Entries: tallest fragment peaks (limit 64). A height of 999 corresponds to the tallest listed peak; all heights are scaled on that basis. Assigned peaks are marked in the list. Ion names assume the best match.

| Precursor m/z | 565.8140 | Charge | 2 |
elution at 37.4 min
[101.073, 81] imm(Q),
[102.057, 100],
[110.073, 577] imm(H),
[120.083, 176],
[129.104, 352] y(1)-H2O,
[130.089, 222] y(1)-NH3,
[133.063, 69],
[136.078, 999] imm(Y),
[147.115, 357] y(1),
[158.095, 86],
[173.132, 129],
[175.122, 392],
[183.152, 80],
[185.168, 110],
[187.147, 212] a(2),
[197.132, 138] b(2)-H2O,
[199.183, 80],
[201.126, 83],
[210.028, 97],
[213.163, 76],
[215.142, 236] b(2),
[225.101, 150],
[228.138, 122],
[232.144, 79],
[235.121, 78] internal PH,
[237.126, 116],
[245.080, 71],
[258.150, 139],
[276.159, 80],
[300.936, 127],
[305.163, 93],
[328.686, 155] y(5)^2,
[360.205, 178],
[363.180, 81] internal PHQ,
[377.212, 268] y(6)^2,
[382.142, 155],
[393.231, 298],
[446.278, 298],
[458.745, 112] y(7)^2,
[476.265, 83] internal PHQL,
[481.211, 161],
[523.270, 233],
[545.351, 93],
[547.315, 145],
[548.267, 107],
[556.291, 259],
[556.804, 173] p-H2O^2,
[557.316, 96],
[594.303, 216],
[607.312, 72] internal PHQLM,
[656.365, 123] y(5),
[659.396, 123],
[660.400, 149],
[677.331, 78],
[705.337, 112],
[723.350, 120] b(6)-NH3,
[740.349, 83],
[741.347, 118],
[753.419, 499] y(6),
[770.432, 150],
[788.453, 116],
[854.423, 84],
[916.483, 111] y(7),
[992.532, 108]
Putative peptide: LTYPHQLMK
Confidence: high
Modified residues: none
Chemical formula: C52H83N13O13S
Mass error: +15.9 ppm
Bonds covered: 4 of 8
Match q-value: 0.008
Organism: Brochothrix thermosphacta
Neutral mass: 1129.613 Da
Order taken from the database: L1-T2, H5-M8

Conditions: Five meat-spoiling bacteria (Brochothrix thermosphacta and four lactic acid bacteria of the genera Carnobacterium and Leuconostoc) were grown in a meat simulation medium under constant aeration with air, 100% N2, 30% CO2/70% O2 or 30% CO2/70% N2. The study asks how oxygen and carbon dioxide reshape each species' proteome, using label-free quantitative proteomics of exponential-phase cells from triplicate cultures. The sample: material: bacterial cells; medium: meat simulation medium; time: exponential growth phase. For digestion, trypsin was used. These are HCD spectra acquired on Q Exactive HF-X.